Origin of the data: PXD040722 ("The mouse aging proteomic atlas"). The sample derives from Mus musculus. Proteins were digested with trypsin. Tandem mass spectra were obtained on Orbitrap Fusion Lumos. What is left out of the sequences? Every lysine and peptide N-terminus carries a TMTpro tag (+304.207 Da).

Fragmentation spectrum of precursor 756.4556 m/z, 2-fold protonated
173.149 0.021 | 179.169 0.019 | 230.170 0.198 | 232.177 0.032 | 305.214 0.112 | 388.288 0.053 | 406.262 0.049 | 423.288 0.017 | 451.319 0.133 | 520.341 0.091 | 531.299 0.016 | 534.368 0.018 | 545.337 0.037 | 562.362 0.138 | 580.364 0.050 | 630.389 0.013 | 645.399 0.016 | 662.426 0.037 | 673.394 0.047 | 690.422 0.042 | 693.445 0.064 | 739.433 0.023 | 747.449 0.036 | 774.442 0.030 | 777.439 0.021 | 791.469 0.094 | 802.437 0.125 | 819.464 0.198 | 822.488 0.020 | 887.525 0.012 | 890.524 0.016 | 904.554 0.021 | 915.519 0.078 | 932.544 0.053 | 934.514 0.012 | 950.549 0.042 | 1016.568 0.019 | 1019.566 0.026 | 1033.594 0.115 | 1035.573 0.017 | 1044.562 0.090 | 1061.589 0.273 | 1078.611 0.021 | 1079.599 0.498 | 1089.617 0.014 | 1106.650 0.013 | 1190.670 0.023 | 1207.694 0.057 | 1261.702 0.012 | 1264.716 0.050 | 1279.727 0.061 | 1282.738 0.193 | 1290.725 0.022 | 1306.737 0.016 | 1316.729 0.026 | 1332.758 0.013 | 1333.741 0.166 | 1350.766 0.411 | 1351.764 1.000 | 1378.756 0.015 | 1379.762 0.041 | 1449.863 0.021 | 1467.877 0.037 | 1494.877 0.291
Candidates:
1. TRQELEK - 99%
Mods: only the fixed ones | Elemental formula: C53[13C]14H116N14[15N]4O20 | Calculated monoisotopic mass: 1510.8964 Da | Precursor error: +0.1 ppm | Bonds covered: 6 of 6 | Protein: Myosin-10 (Myh10, Q61879) | Measured neutral mass: 1510.897 Da
Peak assignments: 305.214 is cleaved tag | 406.262 is b1 | 451.319 is y1 | 531.299 is b6^2+ | 534.368 is a2 | 545.337 is b2-NH3 | 562.362 is b2 | 580.364 is y2 | 662.426 is a3 | 673.394 is b3-NH3 | 690.422 is b3 | 693.445 is y3 | 747.449 is prec-H2O^2+ | 791.469 is a4 | 802.437 is b4-NH3 | 819.464 is b4 | 822.488 is y4 | 904.554 is a5 | 915.519 is b5-NH3 | 932.544 is b5 | 950.549 is y5 | 1033.594 is a6 | 1044.562 is b6-NH3 | 1061.589 is b6 | 1089.617 is y6-NH3 | 1106.650 is y6